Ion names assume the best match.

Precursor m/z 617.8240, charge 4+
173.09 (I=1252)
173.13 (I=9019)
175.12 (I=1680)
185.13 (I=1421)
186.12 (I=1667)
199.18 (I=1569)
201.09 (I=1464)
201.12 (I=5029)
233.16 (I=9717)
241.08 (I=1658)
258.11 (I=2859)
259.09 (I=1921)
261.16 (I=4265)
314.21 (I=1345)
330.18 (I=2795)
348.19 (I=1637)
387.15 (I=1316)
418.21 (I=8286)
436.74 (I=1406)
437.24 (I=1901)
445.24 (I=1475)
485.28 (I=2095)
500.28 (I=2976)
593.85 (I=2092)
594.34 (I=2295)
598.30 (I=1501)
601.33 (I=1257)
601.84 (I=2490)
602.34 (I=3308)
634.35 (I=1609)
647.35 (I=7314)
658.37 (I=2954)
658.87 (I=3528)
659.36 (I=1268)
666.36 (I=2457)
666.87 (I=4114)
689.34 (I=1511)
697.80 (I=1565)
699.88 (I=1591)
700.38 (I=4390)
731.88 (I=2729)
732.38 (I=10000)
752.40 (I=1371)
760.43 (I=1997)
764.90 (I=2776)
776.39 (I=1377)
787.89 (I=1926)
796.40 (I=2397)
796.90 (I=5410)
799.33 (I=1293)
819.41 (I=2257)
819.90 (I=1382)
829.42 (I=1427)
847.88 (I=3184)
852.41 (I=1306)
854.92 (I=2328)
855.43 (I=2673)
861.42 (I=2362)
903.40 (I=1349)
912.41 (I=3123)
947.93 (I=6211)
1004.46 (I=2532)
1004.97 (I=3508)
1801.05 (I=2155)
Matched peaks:
598.30: y5
819.41: y15 2+
854.92: y16 2+ +A
500.28: b4
647.35: b5 +F
760.43: b6 +I
601.33: b11 2+
418.21: y4-NH3
Potential peptides:
1. RTELFIAAEGIHTGQFVYCGKK (confidence 90%)
Elemental formula: C112H174N30O31S
Error: -0.5 ppm
Source protein: Large ribosomal subunit protein uL2 (RPL8, P62917)
Location: 72-93
Neutral mass: 2467.267 Da

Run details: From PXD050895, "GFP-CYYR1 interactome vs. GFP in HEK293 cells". Sample origin: Homo sapiens. Sample details: strain: HEK293; material: cell lysate; extract: GFP-Trap affinity pull-down. For digestion, trypsin was used. MS/MS on Q Exactive HF-X, fragmentation by HCD.